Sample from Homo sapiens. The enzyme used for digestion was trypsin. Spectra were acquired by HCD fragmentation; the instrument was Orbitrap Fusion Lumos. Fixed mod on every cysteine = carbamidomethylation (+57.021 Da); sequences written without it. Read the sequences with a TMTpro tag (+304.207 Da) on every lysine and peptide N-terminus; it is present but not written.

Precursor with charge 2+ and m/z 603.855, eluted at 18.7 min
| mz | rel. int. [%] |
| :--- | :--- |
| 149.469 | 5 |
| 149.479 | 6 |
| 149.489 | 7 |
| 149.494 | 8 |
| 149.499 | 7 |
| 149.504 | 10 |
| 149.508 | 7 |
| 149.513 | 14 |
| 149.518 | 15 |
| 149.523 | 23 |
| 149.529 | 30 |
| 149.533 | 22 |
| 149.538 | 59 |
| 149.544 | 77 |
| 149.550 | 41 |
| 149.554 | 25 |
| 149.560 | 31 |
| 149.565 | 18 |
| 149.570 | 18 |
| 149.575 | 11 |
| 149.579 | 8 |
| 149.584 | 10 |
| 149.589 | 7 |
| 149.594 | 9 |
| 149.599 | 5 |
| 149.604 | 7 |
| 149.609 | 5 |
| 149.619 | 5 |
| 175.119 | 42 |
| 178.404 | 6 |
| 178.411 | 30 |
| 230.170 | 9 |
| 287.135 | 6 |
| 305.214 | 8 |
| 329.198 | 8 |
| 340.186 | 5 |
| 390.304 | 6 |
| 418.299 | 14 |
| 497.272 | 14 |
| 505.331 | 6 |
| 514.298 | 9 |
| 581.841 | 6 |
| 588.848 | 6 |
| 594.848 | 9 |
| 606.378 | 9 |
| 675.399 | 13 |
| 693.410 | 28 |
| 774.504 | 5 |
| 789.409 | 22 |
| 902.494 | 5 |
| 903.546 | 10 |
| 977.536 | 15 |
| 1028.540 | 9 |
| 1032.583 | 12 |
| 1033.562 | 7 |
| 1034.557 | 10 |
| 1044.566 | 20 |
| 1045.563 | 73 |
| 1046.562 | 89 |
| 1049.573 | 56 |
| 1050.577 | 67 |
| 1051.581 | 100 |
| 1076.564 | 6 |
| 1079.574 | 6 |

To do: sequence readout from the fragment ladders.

Charge 2+ and m/z 603.855 put the neutral mass of the precursor at 1205.695 Da.

The y ladder begins at 19.018 (water plus a proton) and is read from the C-terminus:
y1 175.119: +156.101 = R
y ion 514.298: +339.179 = a stretch that the mass alone does not identify
y ion 789.409: +275.111 = a gap (could be F + Q, or M(+15.99) + Q, in either order)
Step from the last y ion to MH+: 417.29 = L/I with the terminal +304.21

b ladder as read from the N-terminus, with a proton (1.007) as the base:
b1 418.299: +417.292 = L/I with the terminal +304.21
b2 505.331: +87.032 = S
b3 606.378: +101.047 = T
b4 693.410: +87.032 = S
b6 903.546: +210.136 = a gap (could be L/I + P, in either order)
b7 1032.583: +129.037 = E
Delta (MH+ - H2O - last b): 156.11 = R

Result: LSTS[210.136]ER, incomplete where a mass is shown. L stands for leucine or isoleucine, which have the same mass.

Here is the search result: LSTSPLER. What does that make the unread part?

PL accounts for the 210.136 gap (calc. 210.137).
Whole peptide: calculated 1205.694 Da, measured 1205.695.

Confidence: 99%
Fragment ions:
175.119  y1
693.410  b4
789.409  y7
418.299  b1
497.272  y4-NH3
675.399  b4-H2O
1032.583  b7
903.546  b6
594.848  precursor-H2O²⁺
606.378  b3
514.298  y4
305.214  whole tag
287.135  y2-NH3
390.304  a1
505.331  b2